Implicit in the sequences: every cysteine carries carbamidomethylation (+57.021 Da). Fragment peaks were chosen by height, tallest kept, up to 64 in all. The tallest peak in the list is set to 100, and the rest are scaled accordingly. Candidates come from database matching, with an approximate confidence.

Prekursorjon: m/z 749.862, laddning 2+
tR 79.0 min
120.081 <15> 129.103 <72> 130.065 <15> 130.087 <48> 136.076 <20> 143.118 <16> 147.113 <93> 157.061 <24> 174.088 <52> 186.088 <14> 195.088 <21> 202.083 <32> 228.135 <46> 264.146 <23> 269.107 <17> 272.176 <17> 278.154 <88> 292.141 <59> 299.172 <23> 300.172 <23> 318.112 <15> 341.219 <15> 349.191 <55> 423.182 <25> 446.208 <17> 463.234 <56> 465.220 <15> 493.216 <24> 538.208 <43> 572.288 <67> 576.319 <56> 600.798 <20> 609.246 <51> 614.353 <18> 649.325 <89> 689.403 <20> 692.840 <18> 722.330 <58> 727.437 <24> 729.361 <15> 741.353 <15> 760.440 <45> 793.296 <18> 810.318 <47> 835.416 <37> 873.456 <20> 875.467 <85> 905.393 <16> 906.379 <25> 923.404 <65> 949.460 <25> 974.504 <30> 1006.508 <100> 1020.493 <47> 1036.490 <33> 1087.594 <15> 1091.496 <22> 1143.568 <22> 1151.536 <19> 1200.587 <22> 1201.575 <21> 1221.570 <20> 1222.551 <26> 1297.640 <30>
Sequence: NSPGHMDAILNAMK
ID confidence: near certain, 99%
Molecular formula: C62H103N19O20S2 | Calculated mass: 1497.7068 Da | Intensity explained: 76% | Bond coverage: 13 of 13 | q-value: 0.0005 | Precursor neutral mass: 1497.709 Da | Residues whose order the peaks leave open: none
Ion assignments: y9 at 1006.508 | y1 at 147.113 | y12^2 at 649.325 | y2 at 278.154 | y8 at 875.467 | y1-H2O at 129.103 | y10^2 at 572.288 | b9 at 923.404 | PGH internal at 292.141 | y4 at 463.234 | y5 at 576.319 | y3 at 349.191 | a2 at 174.088 | PGHMDA internal at 609.246 | y1-NH3 at 130.087 | b8 at 810.318 | LN internal at 228.135 | y7 at 760.440 | PGHMD internal at 538.208 | b10 at 1036.490 | b2 at 202.083 | y12 at 1297.640 | PGHM internal at 423.182 | b9-NH3 at 906.379 | b5 at 493.216 | LNA internal at 299.172 | y11 at 1200.587 | y10 at 1143.568 | GH internal at 195.088 | y6 at 689.403 | b12 at 1221.570 | y11^2 at 600.798 | b8-NH3 at 793.296 | y13^2 at 692.840 | y4-NH3 at 446.208 | HM internal at 269.107 | b9-H2O at 905.393 | a5 at 465.220 | precursor-NH3^2 at 741.353 | ILN internal at 341.219 | MDA internal at 318.112 | NA internal at 186.088

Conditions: Digested with trypsin. The fragmentation method was HCD, and the measurements were made on Orbitrap Fusion Lumos.